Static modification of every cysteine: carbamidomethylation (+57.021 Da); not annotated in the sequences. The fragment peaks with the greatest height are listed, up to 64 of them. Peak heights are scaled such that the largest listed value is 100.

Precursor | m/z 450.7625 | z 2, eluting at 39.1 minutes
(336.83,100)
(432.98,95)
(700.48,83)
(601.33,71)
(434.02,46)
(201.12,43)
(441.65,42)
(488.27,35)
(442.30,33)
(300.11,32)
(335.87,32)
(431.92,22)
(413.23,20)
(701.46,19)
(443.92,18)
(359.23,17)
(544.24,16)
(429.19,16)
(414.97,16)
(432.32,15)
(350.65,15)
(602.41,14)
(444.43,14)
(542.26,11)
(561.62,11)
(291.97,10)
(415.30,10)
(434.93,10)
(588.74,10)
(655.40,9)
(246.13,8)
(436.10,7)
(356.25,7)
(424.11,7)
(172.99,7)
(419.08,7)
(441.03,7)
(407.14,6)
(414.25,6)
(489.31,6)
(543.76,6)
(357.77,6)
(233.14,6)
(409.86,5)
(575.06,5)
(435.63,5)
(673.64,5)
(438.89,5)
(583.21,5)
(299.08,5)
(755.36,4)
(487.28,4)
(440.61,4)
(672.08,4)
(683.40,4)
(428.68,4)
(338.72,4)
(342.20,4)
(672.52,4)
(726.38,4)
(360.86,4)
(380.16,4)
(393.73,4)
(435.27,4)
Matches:
1. AEVIEIAR - near certain, 99%
Modified residues: none
Formula: C39H69N11O13
Calculated monoisotopic mass: 899.5076 Da
Cleavages seen: 7 of 7
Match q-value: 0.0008
Peaks accounted for:
(336.83,100) ?
(432.98,95) ?
(700.48,83) y6
(601.33,71) y5
(434.02,46) ?
(201.12,43) b2
(441.65,42) prec-H2O 2+
(488.27,35) y4
(442.30,33) ?
(300.11,32) b3
(335.87,32) ?
(431.92,22) ?
(413.23,20) b4
(701.46,19) y6 iso1
(443.92,18) ?
(359.23,17) y3
(544.24,16) ?
(429.19,16) ?
(414.97,16) ?
(432.32,15) ?
(350.65,15) y6 2+
(602.41,14) y5 iso1
(444.43,14) ?
(542.26,11) b5
(561.62,11) ?
(291.97,10) ?
(415.30,10) y7 2+
(434.93,10) ?
(588.74,10) ?
(655.40,9) b6
(246.13,8) y2
(436.10,7) ?
(356.25,7) ?
(424.11,7) ?
(172.99,7) a2
(419.08,7) ?
(441.03,7) ?
(407.14,6) ?
(414.25,6) b4 iso1
(489.31,6) y4 iso1
(543.76,6) ?
(357.77,6) ?
(233.14,6) ?
(409.86,5) ?
(575.06,5) ?
(435.63,5) ?
(673.64,5) ?
(438.89,5) ?
(583.21,5) ?
(299.08,5) ?
(755.36,4) ?
(487.28,4) ?
(440.61,4) ?
(672.08,4) ?
(683.40,4) y6-NH3
(428.68,4) ?
(338.72,4) ?
(342.20,4) ?
(672.52,4) ?
(726.38,4) b7
(360.86,4) ?
(380.16,4) ?
(393.73,4) ?
(435.27,4) ?

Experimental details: The sample originates from Arabidopsis thaliana. The peptides come from proteins digested with trypsin. Peptides were fragmented with CID and the spectra were recorded on Orbitrap Fusion. Fragments were measured at unit resolution, so match them within 0.5 m/z.